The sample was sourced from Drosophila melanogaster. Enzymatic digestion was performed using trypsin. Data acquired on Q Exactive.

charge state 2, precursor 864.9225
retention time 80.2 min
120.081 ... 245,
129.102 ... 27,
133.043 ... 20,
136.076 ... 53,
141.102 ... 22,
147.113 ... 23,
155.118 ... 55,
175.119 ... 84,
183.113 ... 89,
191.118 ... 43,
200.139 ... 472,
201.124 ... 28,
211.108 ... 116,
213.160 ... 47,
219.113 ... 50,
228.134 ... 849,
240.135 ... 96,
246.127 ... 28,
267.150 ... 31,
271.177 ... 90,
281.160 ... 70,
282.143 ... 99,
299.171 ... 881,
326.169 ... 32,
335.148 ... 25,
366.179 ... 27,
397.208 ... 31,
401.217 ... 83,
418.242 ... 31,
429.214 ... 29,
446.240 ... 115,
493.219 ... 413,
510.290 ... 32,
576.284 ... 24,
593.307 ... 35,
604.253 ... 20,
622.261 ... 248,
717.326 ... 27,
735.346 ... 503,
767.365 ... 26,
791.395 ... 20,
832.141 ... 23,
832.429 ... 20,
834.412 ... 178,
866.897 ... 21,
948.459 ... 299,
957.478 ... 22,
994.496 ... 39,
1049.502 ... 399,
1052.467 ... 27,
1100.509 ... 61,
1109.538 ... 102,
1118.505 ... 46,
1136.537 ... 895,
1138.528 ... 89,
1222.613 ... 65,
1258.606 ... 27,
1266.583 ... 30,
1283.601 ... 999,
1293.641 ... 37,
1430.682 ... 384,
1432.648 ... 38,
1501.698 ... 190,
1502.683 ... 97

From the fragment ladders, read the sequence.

The neutral mass is 1727.830 Da for the 2+ precursor at m/z 864.9225.

The y series goes from the C-terminus, and its starting value is water plus a proton (19.018):
y1 175.119: +156.101 = R
y2 335.148: +160.029 = C(+57.02)
y4 493.219: +158.071 = possibly A + S, or G + T
y5 622.261: +129.042 = E
y6 735.346: +113.085 = L/I
y7 834.412: +99.066 = V
y8 948.459: +114.047 = N
y9 1049.502: +101.043 = T
y10 1136.537: +87.035 = S
y11 1283.601: +147.064 = F
y12 1430.682: +147.081 = F
Step from the last y ion to MH+: 298.16 = a gap, left open

Reading from the N-terminal end, the b series starts at a proton (1.007):
b2 228.134: +227.127 = possibly A + R, or L/I + N, or Q + V
b3 299.171: +71.037 = A
b4 446.240: +147.069 = F
b5 593.307: +147.067 = F
b? 994.496: +401.189 = a gap, left open
b? 1293.641: +299.145 = possibly L/I + W
Spacing between the final b ion and MH+ minus water: 417.19 = a gap, left open

Across the two ladders, b 1293.641 to the complement of y 493.219: 57.02 = G
Across the two ladders, b 1293.641 to the complement of y 335.148: 101.06 = T

The steps fix [227.127]AFFSTNVLEGTC[+57.0215]R, where a mass stands for residues that they leave open. Each L may be isoleucine.

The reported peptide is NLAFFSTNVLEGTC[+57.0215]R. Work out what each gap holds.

The gap of 227.127 is NL, calculated 227.127.
Calculated mass 1727.830 Da; observed 1727.830 Da.

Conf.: almost certain, 99%
Assigned peaks: 120.08 = imm(F), 133.04 = imm(C(cam)), 175.12 = y_1, 191.12 = internal AF-CO, 200.14 = a_2, 211.11 = b_2-NH3, 213.16 = internal VL, 219.11 = internal AF, 228.13 = b_2, 271.18 = a_3, 281.16 = b_3-H2O, 282.14 = b_3-NH3, 299.17 = b_3, 335.15 = y_2, 366.18 = internal AFF, 418.24 = a_4, 429.21 = b_4-NH3, 446.24 = b_4, 493.22 = y_4, 576.28 = b_5-NH3, 593.31 = b_5, 604.25 = y_5-H2O, 622.26 = y_5, 717.33 = y_6-H2O, 735.35 = y_6, 834.41 = y_7, 948.46 = y_8, 994.50 = b_9, 1049.50 = y_9, 1136.54 = y_10, 1266.58 = y_11-NH3, 1283.60 = y_11, 1293.64 = b_12, 1430.68 = y_12, 1501.70 = y_13